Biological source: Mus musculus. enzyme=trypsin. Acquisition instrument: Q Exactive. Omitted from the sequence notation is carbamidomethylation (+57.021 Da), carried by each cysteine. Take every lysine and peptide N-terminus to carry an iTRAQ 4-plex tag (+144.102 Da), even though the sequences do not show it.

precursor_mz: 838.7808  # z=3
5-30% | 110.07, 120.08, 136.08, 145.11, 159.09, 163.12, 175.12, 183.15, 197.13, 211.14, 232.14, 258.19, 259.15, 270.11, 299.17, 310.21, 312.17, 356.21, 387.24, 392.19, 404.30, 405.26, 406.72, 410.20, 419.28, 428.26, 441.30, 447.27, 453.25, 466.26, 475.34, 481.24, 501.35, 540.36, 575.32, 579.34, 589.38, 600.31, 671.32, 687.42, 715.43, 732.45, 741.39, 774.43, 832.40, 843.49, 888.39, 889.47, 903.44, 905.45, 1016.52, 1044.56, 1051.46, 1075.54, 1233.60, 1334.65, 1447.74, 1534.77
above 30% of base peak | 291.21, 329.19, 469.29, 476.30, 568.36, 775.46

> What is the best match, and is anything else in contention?
NPIVFQPPSQAFPGDPVLHPGR (confidence 99%)

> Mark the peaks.
* 175.12 = y1
* 232.14 = y2
* 329.19 = y3
* 466.26 = y4
* 579.34 = y5
* 775.46 = y7
* 1044.56 = y10
* 259.15 = b1
* 356.21 = b2
* 469.29 = b3
* 568.36 = b4
* 715.43 = b5
* 843.49 = b6
* 312.17 = y3-NH3
* 441.30 = a3
* 540.36 = a4
* 183.15 = PI-CO internal
* 197.13 = PV internal
* 211.14 = PI internal
* 270.11 = PGD internal
* 310.21 = PIV internal
* 410.20 = QPPS internal
* 447.27 = PVLH internal
* 481.24 = PPSQA internal
* 110.07 = immonium H
* 120.08 = immonium F
* 145.11 = whole tag

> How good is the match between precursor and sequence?
The mass error is -3.8 ppm, as the calculated m/z is 838.7840.